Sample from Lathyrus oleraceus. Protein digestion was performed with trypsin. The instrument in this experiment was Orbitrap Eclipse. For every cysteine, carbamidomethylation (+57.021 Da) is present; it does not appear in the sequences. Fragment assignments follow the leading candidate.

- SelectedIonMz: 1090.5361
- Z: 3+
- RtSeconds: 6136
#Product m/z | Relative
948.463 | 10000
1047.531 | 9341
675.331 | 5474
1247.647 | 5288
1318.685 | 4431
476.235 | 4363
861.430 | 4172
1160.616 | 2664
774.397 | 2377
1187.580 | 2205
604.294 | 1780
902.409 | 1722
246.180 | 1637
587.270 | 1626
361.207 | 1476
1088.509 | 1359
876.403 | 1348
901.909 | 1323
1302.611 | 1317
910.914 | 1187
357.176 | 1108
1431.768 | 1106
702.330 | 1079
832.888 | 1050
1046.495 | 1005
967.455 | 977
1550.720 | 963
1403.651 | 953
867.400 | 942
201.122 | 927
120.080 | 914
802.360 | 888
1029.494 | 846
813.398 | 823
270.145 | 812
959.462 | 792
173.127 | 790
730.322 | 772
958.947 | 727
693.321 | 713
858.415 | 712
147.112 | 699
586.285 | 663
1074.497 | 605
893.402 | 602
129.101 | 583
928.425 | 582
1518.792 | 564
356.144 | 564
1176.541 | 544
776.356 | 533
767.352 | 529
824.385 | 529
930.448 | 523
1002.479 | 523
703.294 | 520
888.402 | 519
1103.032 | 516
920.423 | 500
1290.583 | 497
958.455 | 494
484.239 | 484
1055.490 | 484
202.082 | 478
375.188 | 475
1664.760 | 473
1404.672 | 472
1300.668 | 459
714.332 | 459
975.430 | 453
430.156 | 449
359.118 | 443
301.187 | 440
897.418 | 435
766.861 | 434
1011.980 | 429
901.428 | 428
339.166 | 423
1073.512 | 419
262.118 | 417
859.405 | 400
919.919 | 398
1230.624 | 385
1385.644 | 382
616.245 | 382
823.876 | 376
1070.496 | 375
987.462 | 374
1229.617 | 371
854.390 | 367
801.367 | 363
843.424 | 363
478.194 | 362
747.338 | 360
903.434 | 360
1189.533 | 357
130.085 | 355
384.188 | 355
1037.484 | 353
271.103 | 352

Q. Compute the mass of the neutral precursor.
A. (m/z − 1.00728) × 3 = 3268.586 Da.

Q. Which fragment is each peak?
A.
m/z 147.112: y1 +K
m/z 246.180: y2 +V
m/z 361.207: y3 +D
m/z 476.235: y4 +N(deam)
m/z 604.294: y5 +Q
m/z 675.331: y6 +A
m/z 774.397: y7 +V
m/z 861.430: y8 +S
m/z 948.463: y9 +S
m/z 1047.531: y10 +V
m/z 1160.616: y11 +L
m/z 1247.647: y12 +S
m/z 1318.685: y13 +A
m/z 1431.768: y14 +L
m/z 1518.792: y15 +S
m/z 201.122: b2 +LS
m/z 375.188: b4 +SS
m/z 730.322: b7 +PEE
m/z 858.415: b8 +K
m/z 959.462: b9 +T
m/z 1088.509: b10 +E
m/z 1187.580: b11 +V
m/z 1302.611: b12 +D
m/z 1403.651: b13 +T
m/z 702.330: b13²⁺
m/z 1550.720: b14 +F
m/z 1664.760: b15 +N
m/z 832.888: b15²⁺
m/z 876.403: b16²⁺ +S
m/z 919.919: b17²⁺ +S
m/z 1011.980: b19²⁺ +LA
m/z 1055.490: b20²⁺ +S
m/z 129.101: y1-H2O
m/z 130.085: y1-NH3
m/z 586.285: y5-H2O
m/z 587.270: y5-NH3
m/z 843.424: y8-H2O
m/z 930.448: y9-H2O
m/z 1230.624: y12-NH3
m/z 1300.668: y13-H2O
m/z 270.145: b3-H2O
m/z 357.176: b4-H2O
m/z 1070.496: b10-H2O
m/z 1385.644: b13-H2O
m/z 693.321: b13-H2O²⁺
m/z 766.861: b14-H2O²⁺
m/z 767.352: b14-NH3²⁺
m/z 823.876: b15-H2O²⁺
m/z 867.400: b16-H2O²⁺
m/z 910.914: b17-H2O²⁺
m/z 967.455: b18-H2O²⁺
m/z 1046.495: b20-H2O²⁺
m/z 1103.032: b21-H2O²⁺
m/z 173.127: a2
m/z 202.082: internal NS
m/z 262.118: internal FN
m/z 356.144: internal PEE
m/z 359.118: internal QN(deam)D
m/z 430.156: internal AQN(deam)D
m/z 478.194: internal DTFN
m/z 484.239: internal PEEK
m/z 714.332: internal PEEKTE
m/z 120.080: immonium F
m/z 824.385: b15-H2O²⁺ iso1
m/z 920.423: b17²⁺ iso1

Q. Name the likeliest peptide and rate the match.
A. LSSSPEEKTEVDTFNSSLASLVSSVAQN(deam)DVK
Confidence: 0.99
Alternatives: none close

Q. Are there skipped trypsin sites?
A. 1, C-terminal to K8.

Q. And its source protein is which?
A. Maintenance of Photosystem II under High light 2 C-terminal domain-containing protein (KIW84_041312, A0A9D4X9L1, Pisum sativum), residues 156 to 186.

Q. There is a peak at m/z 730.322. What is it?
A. m/z 730.322 corresponds to b7, i.e. the first 7 residues (LSSSPEE), charge 1+.